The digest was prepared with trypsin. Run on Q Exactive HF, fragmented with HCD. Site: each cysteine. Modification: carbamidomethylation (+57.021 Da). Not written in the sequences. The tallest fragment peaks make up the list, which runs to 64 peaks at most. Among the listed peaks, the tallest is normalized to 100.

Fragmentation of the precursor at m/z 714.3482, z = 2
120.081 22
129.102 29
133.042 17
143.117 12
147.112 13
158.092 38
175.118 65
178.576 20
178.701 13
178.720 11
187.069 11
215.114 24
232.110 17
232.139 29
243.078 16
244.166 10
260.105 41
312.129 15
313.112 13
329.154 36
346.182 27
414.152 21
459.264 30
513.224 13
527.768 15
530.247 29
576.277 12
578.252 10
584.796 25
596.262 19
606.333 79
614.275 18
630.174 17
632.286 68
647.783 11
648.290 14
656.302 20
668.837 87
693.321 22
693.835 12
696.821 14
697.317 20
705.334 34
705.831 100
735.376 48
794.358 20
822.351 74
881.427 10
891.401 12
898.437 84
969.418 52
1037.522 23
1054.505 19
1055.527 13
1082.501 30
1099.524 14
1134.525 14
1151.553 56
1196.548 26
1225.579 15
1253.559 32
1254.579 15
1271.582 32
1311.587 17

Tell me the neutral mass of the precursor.
The neutral mass is 1426.682 Da, from (m/z − 1.00728) × 2.

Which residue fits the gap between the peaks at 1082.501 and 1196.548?
Gap 114.047: asparagine (N), residue mass 114.043.

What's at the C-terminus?
R = arginine.

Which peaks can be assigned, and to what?
y1 +R at 175.118; y2 +G at 232.139; y3 +N at 346.182; y4 +L at 459.264; y5 +F at 606.333; y6 +E at 735.376; y7 +Y at 898.437; y8 2+ +R at 527.768; y9 2+ +N at 584.796; b2 +VC at 260.105; b4 +NR at 530.247; b6 +YE at 822.351; b7 +F at 969.418; b8 +L at 1082.501; b9 +N at 1196.548; b10 +G at 1253.559; y1-NH3 at 158.092; y2-NH3 at 215.114; y3-NH3 at 329.154; y8-NH3 at 1037.522; y9-NH3 at 1151.553; y9-NH3 2+ at 576.277; y10-NH3 at 1311.587; y10-NH3 2+ at 656.302; b4-NH3 at 513.224; a2 at 232.110; a6 at 794.358; a8 at 1054.505; a10 at 1225.579; precursor-H2O 2+ at 705.334; precursor-NH3 2+ at 705.831; F immonium at 120.081; C(cam) immonium at 133.042

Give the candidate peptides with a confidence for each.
{"VCNRYEFLNGR": "99%"}

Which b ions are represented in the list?
b2, b4, b6, b7, b8, b9 and b10.

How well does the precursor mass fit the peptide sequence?
Taking 714.3461 as the calculated m/z, the error equals +3.0 ppm.

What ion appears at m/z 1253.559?
The signal at m/z 1253.559 is annotated b10: the first 10 residues (VCNRYEFLNG), charge 1+.